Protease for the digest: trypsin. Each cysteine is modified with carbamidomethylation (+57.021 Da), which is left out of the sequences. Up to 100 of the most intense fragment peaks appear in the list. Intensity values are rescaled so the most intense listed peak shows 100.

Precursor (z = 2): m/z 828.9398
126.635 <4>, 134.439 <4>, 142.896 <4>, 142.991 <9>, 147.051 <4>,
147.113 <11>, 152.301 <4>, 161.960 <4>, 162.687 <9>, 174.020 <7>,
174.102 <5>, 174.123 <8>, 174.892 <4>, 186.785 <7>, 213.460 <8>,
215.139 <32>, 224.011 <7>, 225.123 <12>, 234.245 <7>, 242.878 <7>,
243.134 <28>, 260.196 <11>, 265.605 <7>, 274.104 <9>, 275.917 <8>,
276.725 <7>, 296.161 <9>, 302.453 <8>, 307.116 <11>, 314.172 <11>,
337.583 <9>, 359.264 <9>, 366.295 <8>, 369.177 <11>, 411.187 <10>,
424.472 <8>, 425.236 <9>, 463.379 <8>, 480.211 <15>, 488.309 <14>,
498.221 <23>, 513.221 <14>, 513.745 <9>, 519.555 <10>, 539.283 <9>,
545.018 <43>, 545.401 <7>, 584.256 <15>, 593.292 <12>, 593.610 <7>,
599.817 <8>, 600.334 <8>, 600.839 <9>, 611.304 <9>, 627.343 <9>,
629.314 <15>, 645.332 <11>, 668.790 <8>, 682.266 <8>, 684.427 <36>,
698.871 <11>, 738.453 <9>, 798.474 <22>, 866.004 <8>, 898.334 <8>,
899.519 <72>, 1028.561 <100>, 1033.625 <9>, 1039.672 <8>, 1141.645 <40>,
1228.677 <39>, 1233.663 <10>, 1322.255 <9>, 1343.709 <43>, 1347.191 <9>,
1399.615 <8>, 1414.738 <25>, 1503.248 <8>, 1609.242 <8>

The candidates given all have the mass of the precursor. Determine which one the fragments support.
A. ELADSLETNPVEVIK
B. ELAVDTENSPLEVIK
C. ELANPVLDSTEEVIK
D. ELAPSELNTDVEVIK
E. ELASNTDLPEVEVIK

A = ELADSLETNPVEVIK.

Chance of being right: 0.99
Peak assignments: 147.11 = y1+, 215.14 = a2+, 225.12 = b2-H2O+, 243.13 = b2+, 260.20 = y2+, 274.10 = internal-ADS, 296.16 = b3-H2O+, 314.17 = b3+, 359.26 = y3+, 411.19 = b4-H2O+, 425.24 = internal-PVEV, 488.31 = y4+, 498.22 = b5-H2O+, 611.30 = b6-H2O+, 629.31 = b6+, 684.43 = y6+, 698.87 = y13-H2O++, 798.47 = y7+, 899.52 = y8+, 1028.56 = y9+, 1141.65 = y10+, 1228.68 = y11+, 1343.71 = y12+, 1414.74 = y13+